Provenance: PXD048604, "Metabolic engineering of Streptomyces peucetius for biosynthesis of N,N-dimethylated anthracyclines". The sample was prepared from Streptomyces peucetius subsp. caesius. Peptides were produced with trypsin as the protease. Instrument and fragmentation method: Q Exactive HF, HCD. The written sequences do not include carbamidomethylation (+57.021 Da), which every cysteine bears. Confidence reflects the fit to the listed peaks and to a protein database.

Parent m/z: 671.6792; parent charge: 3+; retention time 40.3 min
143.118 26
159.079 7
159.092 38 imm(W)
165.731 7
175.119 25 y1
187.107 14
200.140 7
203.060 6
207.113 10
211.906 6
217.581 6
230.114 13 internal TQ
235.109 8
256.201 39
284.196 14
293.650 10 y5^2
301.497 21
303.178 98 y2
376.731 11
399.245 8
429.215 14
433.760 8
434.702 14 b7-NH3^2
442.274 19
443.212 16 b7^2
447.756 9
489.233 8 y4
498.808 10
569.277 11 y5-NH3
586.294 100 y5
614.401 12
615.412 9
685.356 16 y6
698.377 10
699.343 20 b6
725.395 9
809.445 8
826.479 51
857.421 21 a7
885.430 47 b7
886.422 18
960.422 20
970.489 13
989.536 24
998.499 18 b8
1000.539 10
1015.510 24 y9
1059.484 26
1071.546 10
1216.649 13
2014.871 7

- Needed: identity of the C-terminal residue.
  Arginine (R).

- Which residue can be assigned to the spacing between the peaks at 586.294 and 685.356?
  The residue mass of valine (V) is 99.068, which matches the gap of 99.062.

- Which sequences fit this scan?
  1. LDRAENWITTQVPADQR, near certain, 99%
Probably co-isolated: RGGKVWINIYPDRPLTK (3+), giving b4 399.245, y5 614.401, y7 826.479, y8 989.536